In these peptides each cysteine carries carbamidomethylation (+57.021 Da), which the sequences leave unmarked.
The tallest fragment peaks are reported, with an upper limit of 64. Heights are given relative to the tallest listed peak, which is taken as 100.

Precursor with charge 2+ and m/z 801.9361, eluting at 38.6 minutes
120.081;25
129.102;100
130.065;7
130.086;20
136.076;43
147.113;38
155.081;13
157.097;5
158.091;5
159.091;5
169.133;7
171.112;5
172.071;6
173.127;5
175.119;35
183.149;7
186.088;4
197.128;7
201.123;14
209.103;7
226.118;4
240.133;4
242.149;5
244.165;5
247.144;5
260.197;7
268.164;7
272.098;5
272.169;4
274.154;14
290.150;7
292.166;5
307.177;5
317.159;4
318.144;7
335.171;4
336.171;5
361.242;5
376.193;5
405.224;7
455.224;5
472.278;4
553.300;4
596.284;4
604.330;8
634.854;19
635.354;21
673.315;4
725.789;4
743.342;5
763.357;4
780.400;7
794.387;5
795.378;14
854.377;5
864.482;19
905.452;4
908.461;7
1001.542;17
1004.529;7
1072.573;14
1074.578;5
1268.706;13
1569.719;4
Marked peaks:
147.11	y1+ +K
260.20	y2+ +L
361.24	y3+ +T
604.33	y5+ +DQ
864.48	y7+ +FI
1001.54	y8+ +H
1072.57	y9+ +A
1268.71	y11+ +PV
634.85	y11++
335.17	b2+ +[+43.0058]-KY
129.10	y1-H2O+
130.09	y1-NH3+
472.28	y4-NH3+
317.16	b2-H2O+
318.14	b2-NH3+
307.18	a2+
268.16	PVA internal
405.22	PVAH internal
120.08	imm F
136.08	imm Y
635.35	y11++ 13C
Possible sequences: {"[+43.0058]-KYPVAHFIDQTLK": "99%"}
Modifications: carbamylation on the N-terminus; Chemical formula: C75H115N19O20; Precursor error: +0.7 ppm; Explained intensity: 57%; Cleavages seen: 8 of 12; Species: Homo sapiens; Observed mass: 1601.858 Da

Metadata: Taxon: Homo sapiens. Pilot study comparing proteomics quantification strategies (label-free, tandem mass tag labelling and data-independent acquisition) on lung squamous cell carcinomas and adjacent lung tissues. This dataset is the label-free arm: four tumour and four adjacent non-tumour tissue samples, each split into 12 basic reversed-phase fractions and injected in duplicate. Experimental condition: material: lung tissue; clinical group: lung squamous cell carcinoma tumor; method: label-free LC-MS/MS, Q Exactive, basic reversed-phase fractionation; fraction: bRPLC fraction 11. Proteolytic enzyme: trypsin. Tandem mass spectra were obtained by HCD.